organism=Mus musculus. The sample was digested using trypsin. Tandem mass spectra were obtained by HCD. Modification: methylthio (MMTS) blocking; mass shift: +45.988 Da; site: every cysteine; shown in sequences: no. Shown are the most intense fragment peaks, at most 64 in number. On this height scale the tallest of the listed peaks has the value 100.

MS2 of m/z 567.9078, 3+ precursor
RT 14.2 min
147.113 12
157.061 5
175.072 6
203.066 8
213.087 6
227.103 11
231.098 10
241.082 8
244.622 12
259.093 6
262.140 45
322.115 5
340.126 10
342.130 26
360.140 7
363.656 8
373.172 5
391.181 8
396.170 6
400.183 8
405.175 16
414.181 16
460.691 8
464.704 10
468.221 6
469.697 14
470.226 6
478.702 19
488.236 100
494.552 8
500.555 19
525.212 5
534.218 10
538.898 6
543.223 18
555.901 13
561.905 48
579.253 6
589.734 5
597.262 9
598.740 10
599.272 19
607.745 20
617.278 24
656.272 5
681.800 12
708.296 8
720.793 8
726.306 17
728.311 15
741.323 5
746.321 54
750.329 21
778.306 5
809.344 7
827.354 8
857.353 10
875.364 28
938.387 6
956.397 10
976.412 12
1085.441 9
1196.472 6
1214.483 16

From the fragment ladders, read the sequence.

Precursor m/z 567.9078, charge 3+, neutral mass 1700.702 Da.

The y ions, taken from the C-terminus, build up from water plus a proton (19.018):
y1 147.113: +128.095 = K
y2 262.140: +115.027 = D
y3 391.181: +129.041 = E
y4 488.236: +97.055 = P
y5 617.278: +129.042 = E
y6 746.321: +129.043 = E
y7 875.364: +129.043 = E
y8 976.412: +101.048 = T
From: last y ion; to: whole peptide (MH+); difference: 725.30 = a stretch of undetermined residues

b ions read from the N-terminal end; the starting point is a proton (1.007):
b2 203.066: +202.059 = maybe A + M, or D + S; order not shown
b3 340.126: +137.060 = H
b4 468.221: +128.095 = K
b5 597.262: +129.041 = E
b6 726.306: +129.044 = E
b7 827.354: +101.048 = T
b8 956.397: +129.043 = E
b9 1085.441: +129.044 = E
b10 1214.483: +129.042 = E

What the steps support is [202.059 Da]HKEETEEEPEDK; they leave the rest open.

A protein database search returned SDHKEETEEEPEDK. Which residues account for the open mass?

SD weighs 202.059, for the gap of 202.059.
Its calculated mass is 1700.701 Da, and the precursor gives 1700.702.

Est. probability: 99%
Fragment assignments:
  147.113 y(1)
  175.072 a(2)
  203.066 b(2)
  213.087 internal ET-H2O
  227.103 internal EP
  231.098 internal ET
  241.082 internal EE-H2O
  244.622 y(4)++
  259.093 internal EE
  262.140 y(2)
  322.115 b(3)-H2O
  340.126 b(3)
  342.130 internal PED
  360.140 internal EET
  363.656 b(6)++
  373.172 y(3)-H2O
  391.181 y(3)
  405.175 b(7)-H2O++
  414.181 b(7)++
  468.221 b(4)
  469.697 b(8)-H2O++
  470.226 y(4)-H2O
  478.702 b(8)++
  488.236 y(4)
  500.555 y(12)+++
  534.218 b(9)-H2O++
  538.898 y(13)+++
  543.223 b(9)++
  561.905 prec-H2O+++
  579.253 b(5)-H2O
  597.262 b(5)
  598.740 b(10)-H2O++
  599.272 y(5)-H2O
  607.745 b(10)++
  617.278 y(5)
  656.272 b(11)++
  681.800 y(11)++
  708.296 b(6)-H2O
  720.793 b(12)++
  726.306 b(6)
  728.311 y(6)-H2O
  741.323 y(12)-H2O++
  746.321 y(6)
  750.329 y(12)++
  778.306 b(13)++
  809.344 b(7)-H2O
  827.354 b(7)
  857.353 y(7)-H2O
  875.364 y(7)
  938.387 b(8)-H2O
  956.397 b(8)
  976.412 y(8)
  1085.441 b(9)
  1196.472 b(10)-H2O
  1214.483 b(10)